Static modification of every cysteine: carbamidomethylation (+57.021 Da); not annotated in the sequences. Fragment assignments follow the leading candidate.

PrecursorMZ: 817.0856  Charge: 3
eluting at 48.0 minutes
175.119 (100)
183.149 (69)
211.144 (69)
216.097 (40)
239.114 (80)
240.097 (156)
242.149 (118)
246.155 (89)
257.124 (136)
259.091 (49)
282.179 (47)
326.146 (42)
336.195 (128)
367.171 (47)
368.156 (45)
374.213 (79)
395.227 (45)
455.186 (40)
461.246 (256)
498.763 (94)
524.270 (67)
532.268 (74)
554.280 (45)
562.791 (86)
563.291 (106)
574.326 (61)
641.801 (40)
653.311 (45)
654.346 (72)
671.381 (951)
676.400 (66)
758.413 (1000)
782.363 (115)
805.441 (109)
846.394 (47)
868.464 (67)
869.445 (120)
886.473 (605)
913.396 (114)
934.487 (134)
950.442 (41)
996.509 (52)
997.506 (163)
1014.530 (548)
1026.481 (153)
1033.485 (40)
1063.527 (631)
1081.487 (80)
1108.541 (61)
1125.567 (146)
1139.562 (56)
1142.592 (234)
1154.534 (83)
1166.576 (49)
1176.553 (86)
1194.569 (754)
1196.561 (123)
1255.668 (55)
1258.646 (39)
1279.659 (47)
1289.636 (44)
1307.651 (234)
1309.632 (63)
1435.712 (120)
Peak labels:
* 175.119 = y1
* 246.155 = y2
* 374.213 = y3
* 461.246 = y4
* 574.326 = y5
* 671.381 = y6
* 336.195 = y6^2+
* 758.413 = y7
* 886.473 = y8
* 1014.530 = y9
* 1142.592 = y10
* 1255.668 = y11
* 211.144 = b2
* 282.179 = b3
* 676.400 = b7
* 805.441 = b8
* 934.487 = b9
* 1063.527 = b10
* 1194.569 = b11
* 1307.651 = b12
* 1435.712 = b13
* 868.464 = y8-H2O
* 869.445 = y8-NH3
* 996.509 = y9-H2O
* 997.506 = y9-NH3
* 498.763 = y9-H2O^2+
* 1125.567 = y10-NH3
* 562.791 = y10-H2O^2+
* 563.291 = y10-NH3^2+
* 1176.553 = b11-H2O
* 1289.636 = b12-H2O
* 183.149 = a2
* 1166.576 = a11
* 1279.659 = a12
* 216.097 = int. QS
* 242.149 = int. LQ
* 257.124 = int. QQ
* 259.091 = int. EE
* 395.227 = int. PPSL
* 524.270 = int. PPSLE
* 653.311 = int. PPSLEE
Rank 1: LPAPPSLEEEMLQQQSPLSQAR (confidence 99%)
PTMs: none | Formula: C105H173N29O36S | Cleavages seen: 17 of 21 | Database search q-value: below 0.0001 | Observed mass: 2448.235 Da | Order not shown by the fragments: L1-P2, P4-L7

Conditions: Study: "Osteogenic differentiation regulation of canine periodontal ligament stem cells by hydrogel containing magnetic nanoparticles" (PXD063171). Organism: Canis lupus lupus. Cleavage enzyme: trypsin. Instrument | Q Exactive.